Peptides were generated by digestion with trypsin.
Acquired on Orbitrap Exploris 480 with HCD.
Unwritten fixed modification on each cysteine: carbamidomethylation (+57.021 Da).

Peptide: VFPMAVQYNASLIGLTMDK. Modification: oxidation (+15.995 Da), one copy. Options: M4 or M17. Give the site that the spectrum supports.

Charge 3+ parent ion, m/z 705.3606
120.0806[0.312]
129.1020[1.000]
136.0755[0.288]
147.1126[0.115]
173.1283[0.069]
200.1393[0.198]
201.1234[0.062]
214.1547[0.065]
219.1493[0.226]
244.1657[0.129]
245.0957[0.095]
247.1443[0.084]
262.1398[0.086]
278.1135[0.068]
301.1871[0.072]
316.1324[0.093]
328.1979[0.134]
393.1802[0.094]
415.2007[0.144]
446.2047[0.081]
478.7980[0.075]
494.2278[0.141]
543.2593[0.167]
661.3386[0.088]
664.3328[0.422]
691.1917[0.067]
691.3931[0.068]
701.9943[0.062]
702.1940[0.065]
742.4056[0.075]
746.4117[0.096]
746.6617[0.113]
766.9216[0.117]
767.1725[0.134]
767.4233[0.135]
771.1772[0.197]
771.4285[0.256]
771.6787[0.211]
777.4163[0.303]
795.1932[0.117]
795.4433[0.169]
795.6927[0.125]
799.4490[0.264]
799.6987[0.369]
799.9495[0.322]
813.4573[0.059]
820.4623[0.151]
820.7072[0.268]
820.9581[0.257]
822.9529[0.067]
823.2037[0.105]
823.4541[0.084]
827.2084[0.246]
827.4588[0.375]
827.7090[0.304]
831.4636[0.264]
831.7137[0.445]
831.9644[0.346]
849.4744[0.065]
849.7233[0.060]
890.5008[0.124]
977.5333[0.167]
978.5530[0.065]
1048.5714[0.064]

y6 at 664.3328, y7 at 777.4163 and y9 at 977.5333: consistent with M4, not with M17. site: M4 | peptide: VFPM[Oxidation]AVQYNASLIGLTMDK.

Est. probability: 99%
Annotated peaks: 120.0806 [imm F], 129.1020 [y1-H2O], 136.0755 [imm Y], 147.1126 [y1], 219.1493 [a2], 247.1443 [b2], 262.1398 [y2], 316.1324 [PM[Oxidation]A internal], 393.1802 [y3], 415.2007 [PM[Oxidation]AV internal], 446.2047 [M[Oxidation]AVQ internal], 494.2278 [y4], 543.2593 [PM[Oxidation]AVQ internal], 661.3386 [b6], 664.3328 [y6], 777.4163 [y7], 890.5008 [y8], 977.5333 [y9], 1048.5714 [y10]